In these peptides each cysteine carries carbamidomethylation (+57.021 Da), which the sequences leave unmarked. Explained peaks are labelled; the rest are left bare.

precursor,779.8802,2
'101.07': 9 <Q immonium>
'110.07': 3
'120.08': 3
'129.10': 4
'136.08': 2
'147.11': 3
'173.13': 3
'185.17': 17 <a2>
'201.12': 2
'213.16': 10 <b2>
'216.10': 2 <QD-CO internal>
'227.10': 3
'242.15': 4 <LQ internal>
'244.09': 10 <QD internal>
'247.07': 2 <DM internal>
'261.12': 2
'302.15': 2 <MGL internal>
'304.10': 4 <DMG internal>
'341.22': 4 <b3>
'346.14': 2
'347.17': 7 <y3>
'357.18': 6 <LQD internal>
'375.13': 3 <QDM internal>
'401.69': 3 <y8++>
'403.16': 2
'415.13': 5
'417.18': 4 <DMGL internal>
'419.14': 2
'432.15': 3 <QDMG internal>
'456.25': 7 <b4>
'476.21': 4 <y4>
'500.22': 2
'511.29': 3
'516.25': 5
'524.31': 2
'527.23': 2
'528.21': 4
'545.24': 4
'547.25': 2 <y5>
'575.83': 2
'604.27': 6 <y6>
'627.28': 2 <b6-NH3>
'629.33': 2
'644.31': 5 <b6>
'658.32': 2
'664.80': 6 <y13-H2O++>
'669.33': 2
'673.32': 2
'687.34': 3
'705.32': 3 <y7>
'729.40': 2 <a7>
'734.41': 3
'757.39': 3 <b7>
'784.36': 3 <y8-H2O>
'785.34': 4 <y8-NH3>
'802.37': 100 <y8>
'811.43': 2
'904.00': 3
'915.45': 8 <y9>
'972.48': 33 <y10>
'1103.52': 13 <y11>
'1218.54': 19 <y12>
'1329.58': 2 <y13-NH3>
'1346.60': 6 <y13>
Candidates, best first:
- VLQDMGLPTGAEGRD	0.99
Modifications: none
Mass error: +0.1 ppm
Matched intensity: 80%
Measured neutral mass: 1557.746 Da

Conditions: The sample was taken from Homo sapiens. Recorded for this sample: material: bladder tissue; method: LC-MS/MS, Q Exactive HF. Tandem mass spectra were obtained by HCD.